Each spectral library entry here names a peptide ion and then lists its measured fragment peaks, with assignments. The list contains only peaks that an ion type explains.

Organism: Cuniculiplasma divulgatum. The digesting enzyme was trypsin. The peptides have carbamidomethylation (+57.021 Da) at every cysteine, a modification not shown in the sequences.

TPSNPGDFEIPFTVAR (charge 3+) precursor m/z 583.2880
345.697=42 <y6(2+)>
382.169=11 <b4-H2O>
400.181=41 <b4>
446.269=16 <y4>
531.291=16 <y9-H2O(2+)>
669.281=15 <b7>
690.395=100 <y6>
803.476=11 <y7>
932.527=16 <y8>
945.398=13 <b9>
1058.478=31 <b10>
1079.584=20 <y9>
1194.614=10 <y10>
1251.642=17 <y11>
1462.739=11 <y13>
1549.767=10 <y14>
ID confidence: 90%